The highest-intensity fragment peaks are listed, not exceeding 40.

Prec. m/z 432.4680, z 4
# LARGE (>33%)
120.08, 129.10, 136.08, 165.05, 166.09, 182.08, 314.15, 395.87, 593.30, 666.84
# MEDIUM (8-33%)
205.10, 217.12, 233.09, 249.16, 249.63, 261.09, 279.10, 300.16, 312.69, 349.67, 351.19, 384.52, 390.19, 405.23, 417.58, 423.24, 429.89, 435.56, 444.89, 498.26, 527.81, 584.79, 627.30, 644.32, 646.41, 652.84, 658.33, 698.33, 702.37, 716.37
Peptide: KKDAQSNAARDFVNY
Confidence: 90%
Mods: none
Formula: C74H115N23O25
Calculated monoisotopic mass: 1725.8434 Da
Share of listed intensity explained: 51%
Backbone bonds with an ion: 5 of 14
Protein match: ATP-dependent RNA helicase A (DHX9, Q08211)
Location: 54-68
Protein's organism: Homo sapiens
Neutral mass: 1725.843 Da
Cleavage: one end was not made by the enzyme
Annotated peaks: y1 +Y at 182.08, b2++ +KK at 129.10, b11++ at 593.30, b11+++ at 395.87, b12++ +F at 666.84, b12+++ at 444.89, b13++ +V at 716.37, y2-NH3 at 279.10, b11-NH3++ at 584.79, b12-NH3++ at 658.33, immonium F at 120.08, immonium Y at 136.08

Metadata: Source organism: Homo sapiens. The study asks whether arginines in the RG-rich regions of the human RNA-binding protein PRRC2B are methylated. HA-tagged PRRC2B was immunoprecipitated from transfected HEK 293T cells, digested with chymotrypsin and analysed by LC-MS/MS to map methylated arginines. Recorded for this sample: strain: HEK 293T; extract: chymotrypsin digest. Digestion: chymotrypsin. Spectra were recorded on Q Exactive using HCD fragmentation.